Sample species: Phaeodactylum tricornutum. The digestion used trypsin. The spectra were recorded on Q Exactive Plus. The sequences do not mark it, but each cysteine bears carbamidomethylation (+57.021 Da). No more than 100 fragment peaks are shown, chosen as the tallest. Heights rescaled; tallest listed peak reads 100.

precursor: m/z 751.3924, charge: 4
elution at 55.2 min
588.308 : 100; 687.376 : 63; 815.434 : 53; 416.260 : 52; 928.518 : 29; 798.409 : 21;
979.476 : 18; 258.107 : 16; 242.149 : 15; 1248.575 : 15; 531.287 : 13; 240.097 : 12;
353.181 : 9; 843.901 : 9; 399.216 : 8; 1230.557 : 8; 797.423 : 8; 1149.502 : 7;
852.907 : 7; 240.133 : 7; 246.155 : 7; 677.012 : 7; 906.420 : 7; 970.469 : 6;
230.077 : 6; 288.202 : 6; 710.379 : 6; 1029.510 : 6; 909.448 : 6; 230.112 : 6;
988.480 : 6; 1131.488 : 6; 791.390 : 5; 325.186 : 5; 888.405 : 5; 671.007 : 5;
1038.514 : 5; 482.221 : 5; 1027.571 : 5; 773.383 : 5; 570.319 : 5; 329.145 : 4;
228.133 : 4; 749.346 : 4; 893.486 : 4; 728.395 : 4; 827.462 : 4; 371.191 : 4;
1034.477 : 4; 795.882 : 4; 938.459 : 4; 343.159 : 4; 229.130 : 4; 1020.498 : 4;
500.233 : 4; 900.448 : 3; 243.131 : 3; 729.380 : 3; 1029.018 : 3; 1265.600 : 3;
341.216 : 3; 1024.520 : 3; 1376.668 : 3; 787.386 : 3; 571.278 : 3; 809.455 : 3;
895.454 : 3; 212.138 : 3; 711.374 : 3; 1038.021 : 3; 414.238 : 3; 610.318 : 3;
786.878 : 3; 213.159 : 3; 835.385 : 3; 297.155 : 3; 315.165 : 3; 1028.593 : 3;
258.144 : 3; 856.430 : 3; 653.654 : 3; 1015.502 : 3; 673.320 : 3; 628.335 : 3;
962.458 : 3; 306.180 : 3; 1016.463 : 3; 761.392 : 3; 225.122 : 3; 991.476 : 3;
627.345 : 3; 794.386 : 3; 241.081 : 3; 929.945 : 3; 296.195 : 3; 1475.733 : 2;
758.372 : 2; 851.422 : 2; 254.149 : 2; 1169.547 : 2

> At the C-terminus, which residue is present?
R (arginine).

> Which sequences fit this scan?
1) EQIEKYDQDVKVDNIGTVLQVGDGIAR (prob. 0.99)

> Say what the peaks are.
mz,ion
213.159,internal-VL
225.122,internal-IE-H2O
228.133,internal-NI
229.130,y2-NH3
230.077,internal-DN
230.112,a2
240.097,b2-H2O
240.133,internal-EK-H2O
241.081,b2-NH3
242.149,internal-QI
243.131,internal-IE
246.155,y2
258.107,b2
258.144,internal-EK
329.145,internal-VDN
341.216,internal-VLQ
343.159,internal-QDV
353.181,b3-H2O
371.191,b3
399.216,y8-H2O^2
416.260,y4
482.221,b4-H2O
500.233,b4
531.287,y5
571.278,y6-NH3
588.308,y6
610.318,b5-H2O
628.335,b5
687.376,y7
773.383,b6-H2O
786.878,b13-H2O^2
787.386,b13-H2O^2 iso1
791.390,b6
795.882,b13^2
797.423,y8-H2O
798.409,y8-NH3
815.434,y8
843.901,b14-H2O^2
852.907,b14^2
888.405,b7-H2O
900.448,b15-H2O^2
906.420,b7
909.448,b15^2
928.518,y9
979.476,b17-H2O^2
988.480,b17^2
1016.463,b8-H2O
1029.018,b18-H2O^2
1029.510,b18-NH3^2
1034.477,b8
1038.021,b18^2
1038.514,b18^2 iso1
1131.488,b9-H2O
1149.502,b9
1230.557,b10-H2O
1248.575,b10
1376.668,b11
1475.733,b12

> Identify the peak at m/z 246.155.
The ion y2 gives the peak at m/z 246.155; it corresponds to the last 2 residues (AR), charge 1+.

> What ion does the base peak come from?
m/z 588.308 is y6: the last 6 residues (GDGIAR), charge 1+.